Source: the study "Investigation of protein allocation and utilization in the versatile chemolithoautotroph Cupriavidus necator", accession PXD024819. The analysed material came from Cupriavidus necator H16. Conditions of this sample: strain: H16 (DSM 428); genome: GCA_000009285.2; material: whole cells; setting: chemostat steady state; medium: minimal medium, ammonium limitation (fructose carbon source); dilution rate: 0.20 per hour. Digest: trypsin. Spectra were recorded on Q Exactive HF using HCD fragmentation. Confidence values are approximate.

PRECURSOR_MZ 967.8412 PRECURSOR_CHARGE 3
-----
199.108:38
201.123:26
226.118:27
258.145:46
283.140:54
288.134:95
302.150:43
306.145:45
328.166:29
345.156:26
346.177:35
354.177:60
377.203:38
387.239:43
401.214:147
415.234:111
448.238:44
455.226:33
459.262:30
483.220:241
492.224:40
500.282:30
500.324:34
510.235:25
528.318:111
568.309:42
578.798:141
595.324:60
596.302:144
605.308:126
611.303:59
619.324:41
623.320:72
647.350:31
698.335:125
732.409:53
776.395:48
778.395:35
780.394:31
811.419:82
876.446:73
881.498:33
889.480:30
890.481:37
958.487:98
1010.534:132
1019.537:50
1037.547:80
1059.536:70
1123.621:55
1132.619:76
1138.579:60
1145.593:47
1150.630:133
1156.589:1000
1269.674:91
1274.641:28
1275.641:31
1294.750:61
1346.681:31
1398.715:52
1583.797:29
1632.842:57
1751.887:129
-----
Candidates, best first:
  GTFIGFPFGLIPAGGAEIPTFLSYATEK (99%)
Mods: none
Backbone bonds with an ion: 15 of 27
Source protein: Putative component of transporter, tripartite tricarboxylate transport (TTT) family (H16_A3720, Q0K5E5)
Location: 255-282
Observed mass: 2900.502 Da
Explained peaks: 199.108 = int(PT); 226.118 = int(PAG); 258.145 = y2-H2O; 283.140 = int(PAGG); 288.134 = b3-H2O; 302.150 = int(GFP); 306.145 = b3; 328.166 = int(PTF-H2O); 346.177 = int(PTF); 354.177 = int(PAGGA); 377.203 = y3; 401.214 = b4-H2O; 415.234 = int(IGFP); 448.238 = y4; 459.262 = int(IPTF); 483.220 = int(PAGGAE); 528.318 = int(PFGLI); 578.798 = y10^2; 595.324 = a6; 605.308 = b6-H2O; 611.303 = y5; 623.320 = b6; 698.335 = y6; 811.419 = y7; 876.446 = y17^2; 958.487 = y8; 1019.537 = b10-H2O; 1037.547 = b10; 1059.536 = y9; 1132.619 = b11-H2O; 1138.579 = y10-H2O; 1150.630 = b11; 1156.589 = y10; 1269.674 = y11; 1398.715 = y12; 1583.797 = y15; 1632.842 = b17; 1751.887 = y17
Probable second peptide in the scan: SIGLTPEQILAHFFVFDNFTLQAEGAQLEFVPER (4+, m/z 966.75): 201.123 = b2; 500.282 = y4; 647.350 = y5; 776.395 = y6; 889.480 = y7; 1145.593 = y10; 1274.641 = y11